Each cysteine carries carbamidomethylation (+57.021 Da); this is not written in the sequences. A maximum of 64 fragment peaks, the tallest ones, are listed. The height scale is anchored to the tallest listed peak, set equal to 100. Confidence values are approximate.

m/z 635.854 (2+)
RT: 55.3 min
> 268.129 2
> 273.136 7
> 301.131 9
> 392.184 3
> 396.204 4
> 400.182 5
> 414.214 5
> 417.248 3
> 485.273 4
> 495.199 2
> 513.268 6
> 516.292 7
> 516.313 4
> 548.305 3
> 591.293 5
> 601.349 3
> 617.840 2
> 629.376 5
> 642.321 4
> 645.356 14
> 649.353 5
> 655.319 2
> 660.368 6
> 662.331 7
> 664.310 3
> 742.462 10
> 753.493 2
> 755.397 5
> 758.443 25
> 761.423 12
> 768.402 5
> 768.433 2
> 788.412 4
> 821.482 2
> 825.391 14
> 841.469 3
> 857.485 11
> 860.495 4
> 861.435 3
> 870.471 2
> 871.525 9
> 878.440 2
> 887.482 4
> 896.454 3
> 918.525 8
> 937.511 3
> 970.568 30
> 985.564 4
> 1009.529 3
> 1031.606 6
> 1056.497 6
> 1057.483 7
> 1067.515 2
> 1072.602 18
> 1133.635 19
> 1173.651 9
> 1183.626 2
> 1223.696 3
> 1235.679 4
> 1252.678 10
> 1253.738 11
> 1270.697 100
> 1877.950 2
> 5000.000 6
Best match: HYIDLLNLNR
P(correct): 50%
Other candidates: HYLDLLNLNR - 50%
I/L variants: identical fragment masses.
Neutral mass: 1269.693 Da
Peaks accounted for, assuming the first:
516.292	y4
629.376	y5
742.462	y6
857.485	y7
970.568	y8
1133.635	y9
301.131	b2
414.214	b3
642.321	b5
396.204	b3-H2O
273.136	a2
1270.697	precursor
392.184	internal-YID

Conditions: The sample under study is from Adineta vaga. Conditions of this sample: material: whole animal soluble protein extract. Cleavage enzyme: trypsin. Acquired on timsTOF Pro.